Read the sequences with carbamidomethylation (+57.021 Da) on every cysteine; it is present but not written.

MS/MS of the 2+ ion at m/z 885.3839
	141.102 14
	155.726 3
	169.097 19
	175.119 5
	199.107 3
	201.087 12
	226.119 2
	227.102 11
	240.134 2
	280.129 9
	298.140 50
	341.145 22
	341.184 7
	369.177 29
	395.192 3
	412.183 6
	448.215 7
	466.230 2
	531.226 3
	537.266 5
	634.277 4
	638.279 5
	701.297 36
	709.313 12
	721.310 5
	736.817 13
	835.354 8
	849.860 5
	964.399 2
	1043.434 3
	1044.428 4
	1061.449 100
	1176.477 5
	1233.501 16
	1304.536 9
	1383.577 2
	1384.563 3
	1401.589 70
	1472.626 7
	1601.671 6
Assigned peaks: 141.102 -> a2+, 169.097 -> b2+, 175.119 -> y1+, 199.107 -> internal-PE-CO, 201.087 -> internal-EA, 226.119 -> internal-PAG, 227.102 -> internal-PE, 240.134 -> internal-APA, 280.129 -> b3-H2O+, 298.140 -> b3+, 341.145 -> internal-PEN, 341.184 -> a4+, 369.177 -> b4+, 395.192 -> internal-PEAP, 448.215 -> y4+, 466.230 -> b5+, 531.226 -> y10++, 537.266 -> b6+, 634.277 -> y6+, 701.297 -> y14++, 709.313 -> b8+, 721.310 -> y7+, 736.817 -> y15++, 835.354 -> y8+, 849.860 -> y17++, 964.399 -> y9+, 1043.434 -> y10-H2O+, 1044.428 -> y10-NH3+, 1061.449 -> y10+, 1176.477 -> y11+, 1233.501 -> y12+, 1304.536 -> y13+, 1383.577 -> y14-H2O+, 1384.563 -> y14-NH3+, 1401.589 -> y14+, 1472.626 -> y15+, 1601.671 -> y16+
Shortlist:
1) APEAPAGDPENSGESGER	almost certain
Chemical formula: C70H108N22O32
Calculated mass: 1768.7500 Da
Mass error: +1.8 ppm
Backbone bonds with an ion: 14 of 17
From protein: Proteasome/cyclosome repeat-containing protein (TGGT1_263060, S7UY70)
Precursor neutral mass: 1768.753 Da
Residues whose order the peaks leave open: G13-E14, S15-E17

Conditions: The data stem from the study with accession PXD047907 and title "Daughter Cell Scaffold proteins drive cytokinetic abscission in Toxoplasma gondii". Sample from Toxoplasma gondii GT1. Sample conditions: material: tachyzoites. The digest was prepared with trypsin. Which instrument? Q Exactive.